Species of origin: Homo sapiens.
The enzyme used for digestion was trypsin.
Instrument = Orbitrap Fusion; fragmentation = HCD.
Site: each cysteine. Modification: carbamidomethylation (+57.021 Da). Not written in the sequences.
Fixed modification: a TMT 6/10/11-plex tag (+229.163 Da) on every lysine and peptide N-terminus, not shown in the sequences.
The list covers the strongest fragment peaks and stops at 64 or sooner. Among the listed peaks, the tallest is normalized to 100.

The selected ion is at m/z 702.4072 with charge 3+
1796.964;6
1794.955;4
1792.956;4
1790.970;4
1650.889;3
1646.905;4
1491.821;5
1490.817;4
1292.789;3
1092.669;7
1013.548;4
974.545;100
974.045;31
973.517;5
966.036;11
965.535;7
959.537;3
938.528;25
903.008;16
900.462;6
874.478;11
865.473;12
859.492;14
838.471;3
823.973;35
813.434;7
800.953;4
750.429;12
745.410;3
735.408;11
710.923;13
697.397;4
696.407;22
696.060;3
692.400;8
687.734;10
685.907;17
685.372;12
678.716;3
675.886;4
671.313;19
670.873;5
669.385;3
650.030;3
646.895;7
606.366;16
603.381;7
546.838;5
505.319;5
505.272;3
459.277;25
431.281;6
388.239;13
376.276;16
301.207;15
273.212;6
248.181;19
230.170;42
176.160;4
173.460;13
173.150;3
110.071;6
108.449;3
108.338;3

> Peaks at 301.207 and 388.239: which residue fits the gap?
Gap 87.032: serine (S), residue mass 87.032.

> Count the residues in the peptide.
The peptide has 13 residues.

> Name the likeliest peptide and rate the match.
ASAPEQSLKETEK
Match confidence: almost certain, 99%

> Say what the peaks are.
376.276: y1 | 505.319: y2 | 606.366: y3 | 735.408: y4 | 1092.669: y5 | 546.838: y5^2+ | 603.381: y6^2+ | 1292.789: y7 | 646.895: y7^2+ | 710.923: y8^2+ | 823.973: y10^2+ | 859.492: y11^2+ | 903.008: y12^2+ | 301.207: b1 | 388.239: b2 | 459.277: b3 | 685.372: b5 | 813.434: b6 | 900.462: b7 | 1013.548: b8 | 685.907: b9^2+ | 750.429: b10^2+ | 800.953: b11^2+ | 865.473: b12^2+ | 273.212: a1 | 431.281: a3 | 696.407: parent-18^3+ | 230.170: cleaved tag

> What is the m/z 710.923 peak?
m/z 710.923 is labelled y8^2+, which refers to the last 8 residues (QSLKETEK), charge 2+.

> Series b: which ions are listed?
b1, b2, b3, b5, b6, b7, b8, b9, b10, b11 and b12.